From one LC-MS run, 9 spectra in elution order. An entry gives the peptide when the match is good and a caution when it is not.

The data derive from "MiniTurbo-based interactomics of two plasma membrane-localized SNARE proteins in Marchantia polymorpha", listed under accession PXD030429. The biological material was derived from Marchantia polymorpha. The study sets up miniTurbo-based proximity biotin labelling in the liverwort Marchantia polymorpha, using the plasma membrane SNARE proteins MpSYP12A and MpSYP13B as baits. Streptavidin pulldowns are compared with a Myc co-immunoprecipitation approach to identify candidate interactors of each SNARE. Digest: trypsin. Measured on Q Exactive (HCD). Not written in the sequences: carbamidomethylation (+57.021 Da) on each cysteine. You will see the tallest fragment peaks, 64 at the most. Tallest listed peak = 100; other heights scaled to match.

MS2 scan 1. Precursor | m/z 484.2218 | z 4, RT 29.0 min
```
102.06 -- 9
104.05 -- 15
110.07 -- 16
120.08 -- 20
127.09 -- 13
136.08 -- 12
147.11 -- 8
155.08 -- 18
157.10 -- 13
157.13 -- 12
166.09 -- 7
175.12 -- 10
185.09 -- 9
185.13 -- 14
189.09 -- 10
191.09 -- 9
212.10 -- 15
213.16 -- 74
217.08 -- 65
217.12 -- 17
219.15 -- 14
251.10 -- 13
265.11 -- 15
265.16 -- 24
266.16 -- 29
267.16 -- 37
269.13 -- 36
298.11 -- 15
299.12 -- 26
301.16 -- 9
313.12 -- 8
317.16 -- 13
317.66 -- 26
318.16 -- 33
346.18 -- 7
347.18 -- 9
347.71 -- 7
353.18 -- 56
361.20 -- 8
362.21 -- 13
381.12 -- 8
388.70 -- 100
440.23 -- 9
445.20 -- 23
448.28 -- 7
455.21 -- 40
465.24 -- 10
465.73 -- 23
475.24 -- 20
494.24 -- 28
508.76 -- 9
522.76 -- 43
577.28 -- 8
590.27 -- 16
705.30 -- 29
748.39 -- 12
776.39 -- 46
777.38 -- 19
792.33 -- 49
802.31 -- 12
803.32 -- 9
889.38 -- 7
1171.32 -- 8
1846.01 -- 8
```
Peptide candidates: {"REPGHGAAPGGGPSDDNWR selected as M+1": "confident"}
PTMs: none; Monoisotopic mass: 1931.8623 Da
Assignments:
175.12  y1
361.20  y2
475.24  y3
590.27  y4
705.30  y5
792.33  y6
889.38  y7
445.20  y7++
440.23  b4
577.28  b5
317.66  b6++
212.10  b6+++
353.18  b7++
776.39  b8
388.70  b8++
465.73  b10++
494.24  b11++
522.76  b12++
269.13  b2-NH3
748.39  a8
127.09  internal PG-CO
155.08  internal PG
157.10  internal PS-CO
185.09  internal PS
102.06  imm(E)
110.07  imm(H)
318.16  b6++ M+1

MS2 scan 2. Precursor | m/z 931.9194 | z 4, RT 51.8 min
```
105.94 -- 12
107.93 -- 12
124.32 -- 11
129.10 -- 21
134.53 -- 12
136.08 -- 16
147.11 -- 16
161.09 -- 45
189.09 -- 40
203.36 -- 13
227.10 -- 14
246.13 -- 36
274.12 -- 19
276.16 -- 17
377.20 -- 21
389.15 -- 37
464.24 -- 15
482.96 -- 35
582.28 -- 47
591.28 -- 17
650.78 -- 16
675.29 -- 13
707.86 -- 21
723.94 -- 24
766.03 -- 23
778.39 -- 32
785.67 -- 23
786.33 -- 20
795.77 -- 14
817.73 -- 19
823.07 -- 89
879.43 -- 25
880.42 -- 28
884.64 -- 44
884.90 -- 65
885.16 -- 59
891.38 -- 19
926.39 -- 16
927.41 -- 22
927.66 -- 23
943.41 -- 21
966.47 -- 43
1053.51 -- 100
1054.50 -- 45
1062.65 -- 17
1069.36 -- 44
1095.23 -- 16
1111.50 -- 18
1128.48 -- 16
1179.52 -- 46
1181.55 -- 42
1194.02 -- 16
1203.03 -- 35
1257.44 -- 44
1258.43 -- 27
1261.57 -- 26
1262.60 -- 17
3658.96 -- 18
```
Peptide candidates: {"TSPGSEHSDEDDPGRENKFSVDGVQSSTSNLSTEK selected as M+1": "probable"}
PTMs: none; Monoisotopic mass: 3722.6416 Da
Assignments:
147.11  y1
276.16  y2
377.20  y3
464.24  y4
778.39  y7
879.43  y8
966.47  y9
1053.51  y10
1181.55  y11
591.28  y11++
823.07  y23+++
884.64  y33++++
189.09  b2
1257.44  b12
1194.02  b22++
129.10  y1-H2O
582.28  y11-H2O++
1262.60  y12-H2O
884.90  y17-NH3++
161.09  a2
927.41  precursor-NH3++++
927.66  precursor-NH3++++ M+1

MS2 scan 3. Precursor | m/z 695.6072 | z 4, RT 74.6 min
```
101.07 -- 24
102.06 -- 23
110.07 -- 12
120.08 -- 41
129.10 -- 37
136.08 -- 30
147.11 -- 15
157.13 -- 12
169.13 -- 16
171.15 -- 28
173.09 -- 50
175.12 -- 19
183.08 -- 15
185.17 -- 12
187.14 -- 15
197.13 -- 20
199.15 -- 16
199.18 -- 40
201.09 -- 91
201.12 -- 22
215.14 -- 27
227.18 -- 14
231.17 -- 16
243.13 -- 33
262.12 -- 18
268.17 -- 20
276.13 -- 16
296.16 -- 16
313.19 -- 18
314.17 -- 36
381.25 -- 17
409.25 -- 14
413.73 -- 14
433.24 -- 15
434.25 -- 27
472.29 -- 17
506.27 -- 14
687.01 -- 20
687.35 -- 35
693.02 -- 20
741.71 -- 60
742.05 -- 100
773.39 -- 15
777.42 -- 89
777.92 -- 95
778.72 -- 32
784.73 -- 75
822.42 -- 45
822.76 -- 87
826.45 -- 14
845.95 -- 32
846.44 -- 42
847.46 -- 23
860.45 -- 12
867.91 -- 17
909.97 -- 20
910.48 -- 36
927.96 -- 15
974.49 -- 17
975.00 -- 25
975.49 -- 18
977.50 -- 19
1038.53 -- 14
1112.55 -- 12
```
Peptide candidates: {"EAIIEFQEQHPEAIRESAVEPLSR selected as M+1": "probable"}
PTMs: none; Monoisotopic mass: 2777.3984 Da
Assignments:
175.12  y1
472.29  y4
777.42  y14++
845.95  y15++
909.97  y16++
974.49  y17++
1038.53  y18++
741.71  y19+++
784.73  y20+++
822.42  y21+++
201.09  b2
314.17  b3
183.08  b2-H2O
296.16  b3-H2O
409.25  b4-H2O
102.06  a1
173.09  a2
101.07  imm(Q)
110.07  imm(H)
120.08  imm(F)
742.05  y19+++ M+1
777.92  y14++ M+1
822.76  y21+++ M+1
846.44  y15++ M+1
910.48  y16++ M+1

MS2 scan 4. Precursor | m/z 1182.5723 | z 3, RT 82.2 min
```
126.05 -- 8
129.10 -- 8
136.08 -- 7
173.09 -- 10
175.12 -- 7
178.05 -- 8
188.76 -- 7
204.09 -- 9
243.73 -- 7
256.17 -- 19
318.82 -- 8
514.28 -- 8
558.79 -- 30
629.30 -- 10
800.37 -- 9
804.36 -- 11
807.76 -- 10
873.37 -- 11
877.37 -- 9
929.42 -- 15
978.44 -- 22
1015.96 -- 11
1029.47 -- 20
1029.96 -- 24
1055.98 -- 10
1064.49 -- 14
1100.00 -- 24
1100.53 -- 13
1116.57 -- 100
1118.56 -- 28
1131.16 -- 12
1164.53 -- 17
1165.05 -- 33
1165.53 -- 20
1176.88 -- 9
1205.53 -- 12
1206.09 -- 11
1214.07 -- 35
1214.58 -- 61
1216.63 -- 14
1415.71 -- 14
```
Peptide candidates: none found

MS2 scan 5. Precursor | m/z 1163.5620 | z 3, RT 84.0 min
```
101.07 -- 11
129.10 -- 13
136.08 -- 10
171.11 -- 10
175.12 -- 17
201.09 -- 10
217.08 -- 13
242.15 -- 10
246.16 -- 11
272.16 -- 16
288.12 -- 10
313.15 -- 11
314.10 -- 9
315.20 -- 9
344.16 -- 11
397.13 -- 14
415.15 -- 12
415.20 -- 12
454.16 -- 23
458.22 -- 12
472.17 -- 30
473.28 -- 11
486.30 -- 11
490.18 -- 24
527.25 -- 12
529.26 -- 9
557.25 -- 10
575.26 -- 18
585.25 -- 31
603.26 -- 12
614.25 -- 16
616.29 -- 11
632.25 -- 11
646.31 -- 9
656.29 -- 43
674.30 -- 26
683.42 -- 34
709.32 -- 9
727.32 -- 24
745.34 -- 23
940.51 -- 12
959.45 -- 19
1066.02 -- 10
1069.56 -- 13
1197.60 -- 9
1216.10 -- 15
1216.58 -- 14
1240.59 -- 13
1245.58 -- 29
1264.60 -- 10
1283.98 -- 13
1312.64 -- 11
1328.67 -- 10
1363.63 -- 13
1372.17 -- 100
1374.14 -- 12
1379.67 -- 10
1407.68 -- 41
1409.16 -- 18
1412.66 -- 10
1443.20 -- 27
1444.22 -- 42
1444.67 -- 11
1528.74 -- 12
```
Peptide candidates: {"ESDTGLAAPSQWDLVSDKQMMQEEQPLQVAR selected as M+1": "probable"}
PTMs: none; Monoisotopic mass: 3486.6395 Da
Assignments:
175.12  y1
246.16  y2
473.28  y4
683.42  y6
940.51  y8
1069.56  y9
1197.60  y10
1328.67  y11
959.45  y16++
1216.10  y20++
1372.17  y23++
1407.68  y24++
1443.20  y25++
217.08  b2
490.18  b5
603.26  b6
674.30  b7
745.34  b8
1363.63  y23-NH3++
314.10  b3-H2O
415.15  b4-H2O
472.17  b5-H2O
585.25  b6-H2O
656.29  b7-H2O
727.32  b8-H2O
575.26  a6
646.31  a7
171.11  internal GL
242.15  internal LQ
272.16  internal TGL
313.15  internal PSQ
415.20  internal WDL
101.07  imm(Q)

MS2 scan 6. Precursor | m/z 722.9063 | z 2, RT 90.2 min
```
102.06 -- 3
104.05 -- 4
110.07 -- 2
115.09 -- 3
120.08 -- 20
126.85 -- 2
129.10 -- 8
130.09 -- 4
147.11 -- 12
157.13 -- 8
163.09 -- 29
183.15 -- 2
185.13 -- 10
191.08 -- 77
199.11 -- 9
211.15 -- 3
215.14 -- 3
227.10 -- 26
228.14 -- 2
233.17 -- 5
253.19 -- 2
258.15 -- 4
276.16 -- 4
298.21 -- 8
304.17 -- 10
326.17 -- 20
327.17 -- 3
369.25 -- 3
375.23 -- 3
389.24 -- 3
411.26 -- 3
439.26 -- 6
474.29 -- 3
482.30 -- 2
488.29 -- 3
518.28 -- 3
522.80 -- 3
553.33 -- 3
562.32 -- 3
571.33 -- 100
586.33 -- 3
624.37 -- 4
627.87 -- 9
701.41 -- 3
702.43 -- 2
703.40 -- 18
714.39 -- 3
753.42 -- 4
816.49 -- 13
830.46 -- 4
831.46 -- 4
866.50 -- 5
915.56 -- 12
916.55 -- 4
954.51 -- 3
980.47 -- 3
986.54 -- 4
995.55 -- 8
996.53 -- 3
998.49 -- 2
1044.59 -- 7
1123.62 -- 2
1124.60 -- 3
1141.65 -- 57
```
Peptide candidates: {"[Carbamyl]-FIPEVIGKEIEK": "probable"}
PTMs: carbamylation on the N-terminus; Monoisotopic mass: 1443.7973 Da
Assignments:
147.11  y1
276.16  y2
389.24  y3
518.28  y4
703.40  y6
816.49  y7
915.56  y8
1044.59  y9
522.80  y9++
1141.65  y10
571.33  y10++
627.87  y11++
191.08  b1
304.17  b2
129.10  y1-H2O
130.09  y1-NH3
258.15  y2-H2O
562.32  y10-H2O++
163.09  a1
714.39  precursor-NH3++
183.15  internal IP-CO
199.11  internal PE-CO
211.15  internal IP
227.10  internal PE
326.17  internal PEV
439.26  internal IPEV
624.37  internal PEVIGK
102.06  imm(E)
120.08  imm(F)

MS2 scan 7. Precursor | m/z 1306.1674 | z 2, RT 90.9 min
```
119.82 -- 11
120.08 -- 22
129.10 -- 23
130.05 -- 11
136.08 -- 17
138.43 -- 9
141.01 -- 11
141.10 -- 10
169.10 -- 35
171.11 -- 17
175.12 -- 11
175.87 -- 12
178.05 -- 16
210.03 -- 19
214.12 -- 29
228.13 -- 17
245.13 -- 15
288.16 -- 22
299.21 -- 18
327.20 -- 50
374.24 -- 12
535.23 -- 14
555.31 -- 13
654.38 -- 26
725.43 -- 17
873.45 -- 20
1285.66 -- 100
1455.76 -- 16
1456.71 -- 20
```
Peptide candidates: {"AAALVDLAEDGEGIPSEVLEQENLK selected as M+1": "probable"}
PTMs: none; Monoisotopic mass: 2609.3072 Da
Assignments:
374.24  y3
1285.66  y11
214.12  b3
327.20  b4
654.38  b7
725.43  b8
129.10  y1-H2O
299.21  a4
171.11  internal GI
228.13  internal NL

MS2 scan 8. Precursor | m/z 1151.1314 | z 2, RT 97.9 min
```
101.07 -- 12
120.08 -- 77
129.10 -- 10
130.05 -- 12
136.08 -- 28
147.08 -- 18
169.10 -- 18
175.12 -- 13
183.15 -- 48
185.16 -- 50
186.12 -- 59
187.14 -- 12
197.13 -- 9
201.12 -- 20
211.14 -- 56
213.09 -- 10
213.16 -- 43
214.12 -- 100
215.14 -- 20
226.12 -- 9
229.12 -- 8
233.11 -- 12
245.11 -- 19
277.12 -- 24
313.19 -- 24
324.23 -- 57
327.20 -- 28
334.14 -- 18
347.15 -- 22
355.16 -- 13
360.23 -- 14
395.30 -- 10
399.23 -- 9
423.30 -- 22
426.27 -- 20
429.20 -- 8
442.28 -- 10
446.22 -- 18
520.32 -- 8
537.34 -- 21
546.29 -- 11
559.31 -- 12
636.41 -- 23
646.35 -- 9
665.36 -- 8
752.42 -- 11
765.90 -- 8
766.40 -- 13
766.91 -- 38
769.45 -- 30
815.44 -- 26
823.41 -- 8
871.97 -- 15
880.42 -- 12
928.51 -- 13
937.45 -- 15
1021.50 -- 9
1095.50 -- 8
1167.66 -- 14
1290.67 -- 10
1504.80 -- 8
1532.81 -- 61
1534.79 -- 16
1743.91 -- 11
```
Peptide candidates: {"VLFEGFAEQLRLEPILVNVD": "confident"}
PTMs: none; Monoisotopic mass: 2300.2416 Da
Assignments:
233.11  y2
347.15  y3
446.22  y4
559.31  y5
769.45  y7
1167.66  y10
213.16  b2
360.23  b3
546.29  b5
1021.50  b9
1290.67  b11
1532.81  b13
766.91  b13++
815.44  b14++
871.97  b15++
928.51  b16++
429.20  y4-NH3
752.42  y7-NH3
185.16  a2
313.19  internal VNV
324.23  internal PIL
327.20  internal LVN
334.14  internal FEG
399.23  internal RLE
423.30  internal PILV
426.27  internal LVNV
537.34  internal PILVN
636.41  internal PILVNV
101.07  imm(Q)
120.08  imm(F)

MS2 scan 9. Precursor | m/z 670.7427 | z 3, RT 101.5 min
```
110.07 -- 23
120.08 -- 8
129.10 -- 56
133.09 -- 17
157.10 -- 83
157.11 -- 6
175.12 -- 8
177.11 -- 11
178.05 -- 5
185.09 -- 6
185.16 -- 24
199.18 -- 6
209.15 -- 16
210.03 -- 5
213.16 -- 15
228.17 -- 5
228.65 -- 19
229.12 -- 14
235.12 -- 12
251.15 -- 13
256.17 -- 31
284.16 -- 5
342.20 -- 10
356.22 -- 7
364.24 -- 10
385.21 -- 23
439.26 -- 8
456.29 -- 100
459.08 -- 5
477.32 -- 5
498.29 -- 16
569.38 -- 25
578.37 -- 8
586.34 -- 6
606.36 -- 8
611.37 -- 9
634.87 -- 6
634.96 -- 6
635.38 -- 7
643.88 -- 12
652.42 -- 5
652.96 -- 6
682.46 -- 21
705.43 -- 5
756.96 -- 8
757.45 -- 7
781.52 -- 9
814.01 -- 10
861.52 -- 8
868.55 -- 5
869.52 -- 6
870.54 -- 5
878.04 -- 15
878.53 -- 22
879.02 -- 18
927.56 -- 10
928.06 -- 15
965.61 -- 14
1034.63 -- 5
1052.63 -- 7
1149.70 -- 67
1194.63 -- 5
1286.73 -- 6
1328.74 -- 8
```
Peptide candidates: {"[Carbamyl]-LVELLLHPSPSVLIPALR": "probable"}
PTMs: carbamylation on the N-terminus; Monoisotopic mass: 2009.2037 Da
Assignments:
175.12  y1
456.29  y4
228.65  y4++
569.38  y5
682.46  y6
781.52  y7
868.55  y8
965.61  y9
1052.63  y10
1149.70  y11
643.88  y12++
756.96  y14++
878.04  y16++
927.56  y17++
157.10  b1
256.17  b2
385.21  b3
498.29  b4
611.37  b5
861.52  b7
1328.74  b12
157.11  y1-H2O
439.26  y4-NH3
1034.63  y10-H2O
634.87  y12-H2O++
869.52  y16-NH3++
129.10  a1
228.17  a2
185.09  internal PS
185.16  internal VL-CO
213.16  internal VL
229.12  internal VE
235.12  internal HP
251.15  internal LH
284.16  internal PSV
342.20  internal VEL
356.22  internal ELL
364.24  internal LLH
477.32  internal LLLH
110.07  imm(H)
878.53  y16++ M+1
928.06  y17++ M+1